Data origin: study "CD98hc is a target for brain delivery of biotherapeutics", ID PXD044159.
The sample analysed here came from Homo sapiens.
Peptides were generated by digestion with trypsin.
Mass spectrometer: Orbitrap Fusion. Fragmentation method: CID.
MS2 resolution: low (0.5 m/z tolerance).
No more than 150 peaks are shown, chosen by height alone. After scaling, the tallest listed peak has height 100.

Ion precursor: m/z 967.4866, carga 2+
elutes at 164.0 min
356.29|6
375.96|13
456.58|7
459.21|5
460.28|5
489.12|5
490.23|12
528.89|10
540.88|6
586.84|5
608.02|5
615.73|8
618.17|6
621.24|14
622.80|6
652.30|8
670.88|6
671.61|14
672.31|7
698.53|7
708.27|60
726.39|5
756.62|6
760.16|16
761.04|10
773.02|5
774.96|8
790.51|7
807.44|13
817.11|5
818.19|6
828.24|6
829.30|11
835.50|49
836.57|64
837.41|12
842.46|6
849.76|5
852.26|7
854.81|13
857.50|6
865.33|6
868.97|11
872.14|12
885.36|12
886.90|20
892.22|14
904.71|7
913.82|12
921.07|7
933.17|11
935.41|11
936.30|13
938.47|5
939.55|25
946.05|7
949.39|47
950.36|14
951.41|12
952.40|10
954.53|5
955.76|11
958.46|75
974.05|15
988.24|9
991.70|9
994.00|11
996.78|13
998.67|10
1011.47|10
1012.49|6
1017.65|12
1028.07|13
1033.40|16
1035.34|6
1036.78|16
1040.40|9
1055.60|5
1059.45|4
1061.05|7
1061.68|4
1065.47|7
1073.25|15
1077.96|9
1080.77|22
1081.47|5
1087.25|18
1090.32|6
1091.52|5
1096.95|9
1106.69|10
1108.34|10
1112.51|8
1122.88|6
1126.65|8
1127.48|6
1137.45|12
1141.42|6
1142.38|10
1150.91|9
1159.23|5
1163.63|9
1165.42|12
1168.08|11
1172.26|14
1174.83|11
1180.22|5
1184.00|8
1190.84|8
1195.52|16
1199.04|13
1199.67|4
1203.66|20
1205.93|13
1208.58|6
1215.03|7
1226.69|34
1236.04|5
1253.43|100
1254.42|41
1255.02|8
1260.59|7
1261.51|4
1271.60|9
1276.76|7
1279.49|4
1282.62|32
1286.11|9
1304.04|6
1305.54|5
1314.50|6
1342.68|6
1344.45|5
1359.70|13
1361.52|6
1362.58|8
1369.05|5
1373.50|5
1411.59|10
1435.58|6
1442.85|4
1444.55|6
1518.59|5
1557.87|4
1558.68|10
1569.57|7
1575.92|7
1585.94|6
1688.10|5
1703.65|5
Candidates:
1. FLDYLSDLC[Carbamidomethyl]VSMNK[TMT6plex] (99%)
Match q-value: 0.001; Source protein: Inositol 1,4,5-trisphosphate-gated calcium channel ITPR1 (ITPR1, Q14643); Position in protein: 630-643; Taxon: Homo sapiens; Precursor neutral mass: 1932.959 Da; Residues whose order the peaks leave open: F1-L5, L8-C9, N13-K14
Interpreted peaks: 375.96: b3 or y1 | 490.23: y2 | 621.24: y3 | 652.30: b5 | 708.27: y4 | 807.44: y5 | 949.39: b8-H2O or y6-H2O | 958.46: precursor-H2O++ | 1080.77: y7 | 1195.52: y8 | 1208.58: b10-H2O | 1226.69: b10 | 1282.62: y9 | 1444.55: b12 | 1558.68: b13 or y11